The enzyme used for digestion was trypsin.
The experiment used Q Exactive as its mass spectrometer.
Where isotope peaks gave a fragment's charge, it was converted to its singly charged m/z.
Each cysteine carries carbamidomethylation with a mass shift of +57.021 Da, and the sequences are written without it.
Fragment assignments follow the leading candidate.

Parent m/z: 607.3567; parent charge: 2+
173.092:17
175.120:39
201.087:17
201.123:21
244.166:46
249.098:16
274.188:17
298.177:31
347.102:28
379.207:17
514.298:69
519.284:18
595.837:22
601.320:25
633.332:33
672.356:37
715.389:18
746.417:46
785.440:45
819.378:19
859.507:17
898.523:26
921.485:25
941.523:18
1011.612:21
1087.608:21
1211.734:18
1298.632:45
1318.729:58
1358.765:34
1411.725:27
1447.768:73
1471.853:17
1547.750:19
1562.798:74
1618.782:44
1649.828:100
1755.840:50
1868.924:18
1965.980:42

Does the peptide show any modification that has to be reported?
Negative.

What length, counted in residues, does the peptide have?
It has 11 residues.

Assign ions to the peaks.
244.166 is y2 +PK | 601.320 is y5 +LED | 672.356 is y6 +A | 785.440 is y7 +L | 898.523 is y8 +L | 1011.612 is y9 +L | 298.177 is b3-H2O

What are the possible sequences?
TTLLLALEDPK
Probability: 0.99

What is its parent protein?
L-fucose kinase (NEMVEDRAFT_v1g168454, A7SAS0), residues 40 to 50; it is shared, with other genes numbering 1.

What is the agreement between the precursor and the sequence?
Theoretical m/z = 607.3556, thus error = +1.9 ppm.